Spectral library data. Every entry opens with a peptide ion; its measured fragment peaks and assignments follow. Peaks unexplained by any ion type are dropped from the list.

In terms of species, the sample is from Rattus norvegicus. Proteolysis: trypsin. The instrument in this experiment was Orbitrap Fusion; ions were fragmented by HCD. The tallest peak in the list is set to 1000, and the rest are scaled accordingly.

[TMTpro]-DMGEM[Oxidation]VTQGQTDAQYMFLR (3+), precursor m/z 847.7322
120.081 / 91 Imm-F
136.076 / 145 Imm-Y
158.092 / 113 y1-NH3
175.119 / 593 y1
269.125 / 74 internal-TQG-H2O
271.176 / 86 y2-NH3
287.135 / 90 internal-TQG
288.203 / 130 y2
305.214 / 268 tag ion
418.244 / 103 y3-NH3
420.241 / 718 b1
435.271 / 224 y3
523.286 / 68 a2
551.281 / 252 b2
566.311 / 209 y4
608.302 / 397 b3
709.349 / 207 a4
729.374 / 318 y5
737.345 / 801 b4
820.382 / 98 b5-CH4SO
857.433 / 246 y6
919.451 / 111 b6-CH4SO
928.469 / 1000 y7
1043.497 / 417 y8
1144.543 / 590 y9
1255.578 / 85 y10-NH3
1272.605 / 83 y10
1273.603 / 89 y10 isotope
1312.595 / 80 y11-NH3
1313.597 / 87 y11-NH3 isotope
1329.623 / 553 y11
1439.668 / 104 y12-H2O
1440.659 / 279 y12-NH3
1457.680 / 287 y12
1458.685 / 438 y12 isotope
1558.726 / 117 y13
How sure: 0.99

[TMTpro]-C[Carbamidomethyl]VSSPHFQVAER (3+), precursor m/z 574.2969
120.081 / 87 Imm-F
158.092 / 97 y1-NH3
175.119 / 582 y1
200.139 / 34 internal-QV-CO
201.087 / 55 internal-AE
207.124 / 324 internal-PH-CO
228.134 / 25 internal-QV
235.119 / 375 internal-PH
257.139 / 65 internal-HF-CO
276.134 / 178 internal-FQ
285.134 / 91 internal-HF
287.135 / 53 y2-NH3
304.161 / 53 y2
305.214 / 73 tag ion
358.172 / 95 y3-NH3
375.199 / 193 y3
382.187 / 29 internal-PHF
413.193 / 39 internal-HFQ
437.250 / 52 a1
443.730 / 270 y7++
446.240 / 33 internal-FQVA
457.241 / 40 y4-NH3
465.245 / 633 b1
474.267 / 263 y4
477.742 / 39 b6-H2O++
486.748 / 283 b6++
492.256 / 155 y8++
510.246 / 52 internal-PHFQ
512.261 / 31 internal-HFQV
536.318 / 84 a2
560.282 / 79 b7++
564.313 / 323 b2
584.315 / 78 y5-H2O
585.298 / 83 y5-NH3
602.325 / 449 y5
609.314 / 36 internal-PHFQV
623.350 / 40 a3
624.311 / 134 b8++
633.335 / 196 b3-H2O
651.345 / 323 b3
710.382 / 145 a4
720.367 / 430 b4-H2O
732.368 / 35 y6-NH3
738.377 / 688 b4
749.394 / 1000 y6
886.452 / 328 y7
983.505 / 442 y8
1070.537 / 135 y9
1157.569 / 222 y10
1256.637 / 116 y11
How sure: 0.99

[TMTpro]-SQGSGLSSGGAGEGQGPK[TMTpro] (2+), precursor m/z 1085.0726
305.214 / 356 tag ion
315.166 / 27 internal-GSGL
364.251 / 85 a1
392.246 / 437 b1
451.320 / 234 y1
492.310 / 134 a2
502.294 / 81 b2-H2O
520.305 / 271 b2
548.372 / 721 y2
577.326 / 209 b3
605.394 / 1000 y3
636.363 / 64 a4
664.357 / 183 b4
716.426 / 113 y4-NH3
721.379 / 279 b5
733.452 / 76 y4
773.446 / 33 y5-NH3
790.474 / 437 y5
806.469 / 197 a6
834.463 / 417 b6
893.499 / 60 a7
902.488 / 29 y6-NH3
919.515 / 62 y6
921.496 / 236 b7
958.524 / 31 y7-H2O
976.538 / 255 y7
980.534 / 48 a8
990.516 / 77 b8-H2O
1008.527 / 114 b8
1047.574 / 70 y8
1065.549 / 67 b9
1076.066 / 140 parent-H2O++
1104.594 / 106 y9
1122.570 / 142 b10
1161.616 / 217 y10
1165.613 / 71 a11
1193.609 / 128 b11
1248.648 / 128 y11
1250.629 / 80 b12
1335.682 / 148 y12
1351.675 / 39 a13
1379.671 / 134 b13
1436.695 / 47 b14
1536.759 / 39 a15
1564.751 / 81 b15
How sure: 0.99

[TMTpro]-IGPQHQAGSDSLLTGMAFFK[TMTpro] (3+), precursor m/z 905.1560
120.081 / 112 Imm-F
260.107 / 35 internal-GMA
266.125 / 106 internal-QH
305.214 / 376 tag ion
390.304 / 157 a1
418.299 / 534 b1
419.249 / 330 b5++
451.320 / 1000 y1
475.320 / 210 b2
483.278 / 844 b6++
510.285 / 43 b7-NH3++
518.797 / 436 b7++
547.307 / 166 b8++
581.818 / 84 b9-H2O++
590.822 / 99 b9++
598.388 / 584 y2
639.331 / 34 b10-H2O++
639.826 / 41 b10-NH3++
640.326 / 63 b10-NH3++ isotope
648.337 / 428 b10++
672.436 / 110 a4
682.847 / 548 b11-H2O++
691.853 / 600 b11++
700.431 / 595 b4
739.390 / 326 b12-H2O++
745.456 / 498 y3
748.394 / 259 b12++
804.935 / 101 b13++
805.437 / 116 b13++ isotope
809.495 / 100 a5
816.493 / 305 y4
837.490 / 262 b5
846.456 / 70 b14-H2O++
846.957 / 101 b14-H2O++ isotope
874.965 / 63 y14++
875.463 / 96 b15-NH3++
883.968 / 79 b15++
947.534 / 94 y5
965.548 / 82 b6
1004.555 / 222 y6
1036.583 / 67 b7
1105.604 / 154 y7
1218.687 / 54 y8
How sure: 0.99